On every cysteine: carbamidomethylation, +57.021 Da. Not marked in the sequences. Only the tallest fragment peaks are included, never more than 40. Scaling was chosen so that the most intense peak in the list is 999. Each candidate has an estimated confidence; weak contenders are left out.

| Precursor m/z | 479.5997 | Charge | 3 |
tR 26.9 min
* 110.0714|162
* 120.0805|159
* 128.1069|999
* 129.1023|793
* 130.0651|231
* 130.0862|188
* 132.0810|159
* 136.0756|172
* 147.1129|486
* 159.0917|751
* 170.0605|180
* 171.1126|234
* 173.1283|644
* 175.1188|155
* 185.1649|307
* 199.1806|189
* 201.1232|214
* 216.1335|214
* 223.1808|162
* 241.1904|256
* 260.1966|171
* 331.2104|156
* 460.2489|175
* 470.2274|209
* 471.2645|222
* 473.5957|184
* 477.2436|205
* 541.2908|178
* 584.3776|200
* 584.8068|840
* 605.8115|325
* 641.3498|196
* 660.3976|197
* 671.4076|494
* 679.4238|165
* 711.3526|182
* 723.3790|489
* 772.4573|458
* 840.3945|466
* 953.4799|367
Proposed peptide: [Acetyl]-IISKIENHEGVR - 0.99
PTMs: acetylation on the N-terminus
Chemical formula: C62H105N19O20
Backbone bonds with an ion: 9 of 11
From protein: Pyruvate kinase PKM (PKM, P14618)
Residues: 267-278
Order not shown by the fragments: N7-H8, G10-V11
Peak identities: 128.11: a1+, 584.81: y10++, 840.39: y7+, 953.48: y8+, 241.19: a2+, 477.24: y8++, 641.35: y11++, 473.60: prec-H2O+++, 711.35: y6+, 541.29: y9++, 460.25: y4+, 110.07: imm. H, 331.21: y3+, 175.12: y1+

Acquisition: Sample source (organism): Homo sapiens. Enzyme used for proteolysis: trypsin. For these spectra the fragmentation method was HCD.